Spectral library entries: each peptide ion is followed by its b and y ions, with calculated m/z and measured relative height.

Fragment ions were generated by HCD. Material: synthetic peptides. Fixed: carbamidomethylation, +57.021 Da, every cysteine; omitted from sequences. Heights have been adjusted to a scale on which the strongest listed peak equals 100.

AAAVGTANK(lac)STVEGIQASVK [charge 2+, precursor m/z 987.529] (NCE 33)
143.081   47 [b2]
147.113   16 [y1]
214.119   100 [b3]
246.181   9 [y2]
313.187   19 [b4]
333.213   29 [y3]
370.208   8 [b5]
404.250   34 [y4]
471.256   8 [b6]
532.309   48 [y5]
542.293   7 [b7]
645.393   10 [y6]
656.336   5 [b8]
702.414   54 [y7]
821.426   2 [b17++]
831.457   56 [y8]
856.452   10 [b9]
930.525   30 [y9]
1031.573   44 [y10]
1118.605   99 [y11]
1318.721   30 [y12]
1432.764   37 [y13]
1503.801   22 [y14]
1604.849   7 [y15]
1661.870   25 [y16]

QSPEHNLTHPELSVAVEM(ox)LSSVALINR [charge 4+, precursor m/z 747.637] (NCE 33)
175.119   35 [y1]
216.098   5 [b2]
289.162   12 [y2]
402.246   22 [y3]
515.330   28 [y4]
586.367   84 [y5]
623.643   4 [b17+++]
672.655   3 [b18+++]
674.369   6 [y12++]
685.436   35 [y6]
692.336   8 [b12++]
735.852   7 [b13++]
768.371   12 [b21+++]
772.468   73 [y7]
785.386   18 [b14++]
820.905   80 [b15++]
859.500   100 [y8]
870.439   43 [b16++]
907.427   4 [b8]
934.961   33 [b17++]
972.584   31 [y9]
1008.478   20 [b18++]
1044.486   9 [b9]
1119.619   4 [y10]

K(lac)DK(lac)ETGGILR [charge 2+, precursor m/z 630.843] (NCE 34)
175.119   43 [y1]
258.169   1 [y5++]
288.203   19 [y2]
316.150   38 [b2]
401.287   5 [y3]
458.309   11 [y4]
473.272   4 [y8++]
515.330   41 [y5]
516.266   45 [b3]
616.378   98 [y6]
645.309   11 [b4]
745.420   87 [y7]
746.357   2 [b5]
860.400   2 [b7]
945.536   100 [y8]
1060.563   96 [y9]

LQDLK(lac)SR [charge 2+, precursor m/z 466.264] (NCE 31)
175.119   7 [y1]
242.150   25 [b2]
262.151   17 [y2]
288.179   2 [y4++]
345.693   1 [y5++]
357.177   12 [b3]
379.208   1 [b6++]
409.722   3 [y6++]
462.267   17 [y3]
470.261   1 [b4]
575.351   23 [y4]
670.377   1 [b5]
690.378   100 [y5]
757.409   1 [b6]
818.437   21 [y6]

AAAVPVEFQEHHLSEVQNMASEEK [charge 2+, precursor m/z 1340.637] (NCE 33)
143.081   33 [b2]
147.113   5 [y1]
214.119   100 [b3]
276.155   12 [y2]
313.187   8 [b4]
492.230   20 [y4]
563.267   22 [y5]
694.308   11 [y6]
808.351   11 [y7]
936.409   8 [y8]
1035.478   9 [y9]
1184.547   14 [y20++]
1251.552   11 [y11]
1316.638   7 [b12]
1364.636   12 [y12]
1429.722   9 [b13]
1501.695   7 [y13]
1638.754   7 [y14]

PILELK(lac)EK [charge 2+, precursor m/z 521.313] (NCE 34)
147.113   45 [y1]
211.144   36 [b2]
276.155   9 [y2]
324.228   8 [b3]
453.271   4 [b4]
476.271   25 [y3]
589.356   28 [y4]
718.398   29 [y5]
831.482   100 [y6]
944.566   29 [y7]

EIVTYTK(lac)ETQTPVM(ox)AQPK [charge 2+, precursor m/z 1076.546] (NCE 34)
147.113   14 [y1]
243.134   78 [b2]
244.166   67 [y2]
342.202   32 [b3]
372.224   15 [y3]
443.250   28 [b4]
443.261   28 [y4]
590.297   29 [y5]
606.313   12 [b5]
689.365   12 [y6]
707.361   6 [b6]
786.418   100 [y7]
887.466   58 [y8]
1015.524   24 [y9]
1036.520   6 [b8]
1116.572   67 [y10]
1245.614   45 [y11]
1445.730   31 [y12]
1546.778   28 [y13]
1709.830   10 [b14]
1709.841   10 [y14]
1810.889   8 [y15]